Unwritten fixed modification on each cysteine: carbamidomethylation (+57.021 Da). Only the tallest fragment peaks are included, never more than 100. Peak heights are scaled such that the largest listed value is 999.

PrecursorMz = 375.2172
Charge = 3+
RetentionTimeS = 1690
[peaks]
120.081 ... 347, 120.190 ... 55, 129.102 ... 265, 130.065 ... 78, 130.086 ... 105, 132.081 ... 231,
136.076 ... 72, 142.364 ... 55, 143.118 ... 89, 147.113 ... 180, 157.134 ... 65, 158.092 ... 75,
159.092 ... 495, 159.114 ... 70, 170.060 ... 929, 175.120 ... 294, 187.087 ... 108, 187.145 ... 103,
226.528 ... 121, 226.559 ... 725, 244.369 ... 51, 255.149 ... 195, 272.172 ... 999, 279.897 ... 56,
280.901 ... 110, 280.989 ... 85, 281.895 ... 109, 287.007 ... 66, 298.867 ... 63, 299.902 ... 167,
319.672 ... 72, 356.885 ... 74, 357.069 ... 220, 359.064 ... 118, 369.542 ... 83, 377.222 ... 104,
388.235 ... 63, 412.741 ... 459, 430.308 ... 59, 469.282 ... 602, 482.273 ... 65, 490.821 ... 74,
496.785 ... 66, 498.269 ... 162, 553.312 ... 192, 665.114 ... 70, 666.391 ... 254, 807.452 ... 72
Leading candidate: WIAVRPEPR
Match confidence: 99%
Alternatives: nothing close
Modifications: none
Mass error: -0.0 ppm
Explained intensity: 39%
Cleavages seen: 6 of 8
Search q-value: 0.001
Observed mass: 1122.630 Da
Order taken from the database: V4-R5, P6-E7
Identified fragments: {"158.092": "y1-17", "159.092": "imm. W", "175.120": "y1", "255.149": "y2-17", "272.172": "y2", "369.542": "prec-17^3", "377.222": "y6^2", "412.741": "y7^2", "469.282": "y8^2", "482.273": "internal VRPE", "498.269": "y4", "807.452": "y7-17"}

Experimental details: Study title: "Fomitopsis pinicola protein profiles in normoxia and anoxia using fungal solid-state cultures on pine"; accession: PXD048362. This sample is of Fomitopsis pinicola origin. Protein digestion was performed with trypsin. The spectra were recorded on Orbitrap Exploris 480.